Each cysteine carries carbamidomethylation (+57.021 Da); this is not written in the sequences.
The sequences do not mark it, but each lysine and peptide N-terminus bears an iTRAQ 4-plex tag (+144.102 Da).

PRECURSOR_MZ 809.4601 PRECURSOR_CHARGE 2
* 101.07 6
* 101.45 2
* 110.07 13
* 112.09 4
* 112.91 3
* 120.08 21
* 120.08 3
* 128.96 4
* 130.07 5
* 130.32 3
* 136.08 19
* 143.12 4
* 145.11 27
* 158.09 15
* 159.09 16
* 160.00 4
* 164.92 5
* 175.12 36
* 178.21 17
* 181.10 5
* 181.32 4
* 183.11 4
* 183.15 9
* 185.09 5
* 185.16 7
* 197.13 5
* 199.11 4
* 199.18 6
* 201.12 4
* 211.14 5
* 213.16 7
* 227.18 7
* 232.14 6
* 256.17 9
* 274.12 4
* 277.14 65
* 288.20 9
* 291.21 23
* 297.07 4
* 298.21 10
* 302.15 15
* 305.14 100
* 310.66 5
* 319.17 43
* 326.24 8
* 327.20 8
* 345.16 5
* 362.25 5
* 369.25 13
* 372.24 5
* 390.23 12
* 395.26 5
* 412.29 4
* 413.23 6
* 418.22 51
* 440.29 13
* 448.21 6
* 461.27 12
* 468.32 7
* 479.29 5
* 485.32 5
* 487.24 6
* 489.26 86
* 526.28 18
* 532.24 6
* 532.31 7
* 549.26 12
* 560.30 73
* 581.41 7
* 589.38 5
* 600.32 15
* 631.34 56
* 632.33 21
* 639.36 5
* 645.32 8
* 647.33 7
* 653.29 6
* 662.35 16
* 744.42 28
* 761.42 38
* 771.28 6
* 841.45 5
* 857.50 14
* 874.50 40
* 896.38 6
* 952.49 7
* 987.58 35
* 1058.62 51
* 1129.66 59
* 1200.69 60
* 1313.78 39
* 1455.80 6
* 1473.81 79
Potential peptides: {"CLAAALIVLTESGR": "99%"}
Error: +0.9 ppm | Intensity explained: 69% | Bonds covered: 13 of 13 | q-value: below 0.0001 | Protein match: Isoform M1 of Pyruvate kinase PKM (Pkm, P52480-2) | Precursor neutral mass: 1616.906 Da
Ions assigned:
y1: 175.12
y2: 232.14
y3: 319.17
y4: 448.21
y5: 549.26
y6: 662.35
y7: 761.42
y8: 874.50
y9: 987.58
y10: 1058.62
y11: 1129.66
y12: 1200.69
y13: 1313.78
b1: 305.14
b2: 418.22
b3: 489.26
b4: 560.30
b5: 631.34
b6: 744.42
b7: 857.50
y1-NH3: 158.09
y3-NH3: 302.15
y5-NH3: 532.24
y6-NH3: 645.32
a1: 277.14
a2: 390.23
a3: 461.27
internal IV-CO: 185.16
internal LI-CO: 199.18
internal IV: 213.16
internal LI: 227.18
internal LAA: 256.17
internal ALI: 298.21
internal LIV: 326.24
internal LAAA: 327.20
internal AALI: 369.25
imm. R-NH3: 112.09
cleaved tag: 145.11

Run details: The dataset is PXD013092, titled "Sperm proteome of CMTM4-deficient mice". organism=Mus musculus. Sample details: material: sperm; itraq mix: Cmtm4 knockout and wild type. Proteins were proteolysed with trypsin. Spectrometer: Q Exactive.